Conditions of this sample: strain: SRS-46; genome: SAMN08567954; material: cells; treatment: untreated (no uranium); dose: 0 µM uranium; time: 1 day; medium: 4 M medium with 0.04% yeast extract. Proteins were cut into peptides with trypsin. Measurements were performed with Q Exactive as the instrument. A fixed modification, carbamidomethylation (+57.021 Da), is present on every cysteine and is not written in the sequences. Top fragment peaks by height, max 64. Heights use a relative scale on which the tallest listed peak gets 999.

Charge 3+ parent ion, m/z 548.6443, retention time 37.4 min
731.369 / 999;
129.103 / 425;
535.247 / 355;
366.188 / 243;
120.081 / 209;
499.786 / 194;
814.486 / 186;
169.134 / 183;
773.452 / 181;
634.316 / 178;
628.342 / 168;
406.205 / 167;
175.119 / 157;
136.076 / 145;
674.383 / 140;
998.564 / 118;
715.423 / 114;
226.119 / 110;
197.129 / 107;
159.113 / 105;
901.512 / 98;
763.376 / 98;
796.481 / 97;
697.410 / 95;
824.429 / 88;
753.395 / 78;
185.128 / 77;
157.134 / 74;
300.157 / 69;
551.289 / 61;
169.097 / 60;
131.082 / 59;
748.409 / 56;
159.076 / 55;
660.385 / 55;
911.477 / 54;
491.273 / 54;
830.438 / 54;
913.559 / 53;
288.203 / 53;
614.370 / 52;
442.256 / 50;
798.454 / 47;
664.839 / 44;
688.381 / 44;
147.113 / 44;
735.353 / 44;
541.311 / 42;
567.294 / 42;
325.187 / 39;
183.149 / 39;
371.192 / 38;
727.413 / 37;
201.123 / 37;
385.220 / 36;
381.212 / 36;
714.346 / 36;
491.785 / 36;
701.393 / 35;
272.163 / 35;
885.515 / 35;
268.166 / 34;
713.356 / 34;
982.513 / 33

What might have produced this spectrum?
1. MKLLGATVVPVESGSR [high, 98%]

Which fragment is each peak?
ion	m/z
VP-CO internal	169.134
y1	175.119
VP internal	197.129
TV internal	201.123
ATV internal	272.163
y7++	366.188
y4	406.205
y5	535.247
b6	614.370
y6	634.316
b7-H2O	697.410
y7-H2O	713.356
y7-NH3	714.346
b7	715.423
y7	731.369
b8-H2O	796.481
b8	814.486
y8	830.438
b9	913.559
Likely interfering peptide: DALAVPGADLR (2+, m/z 549.30): y2 288.203, b3 300.157, b4 371.192, y6 628.342, y7 727.413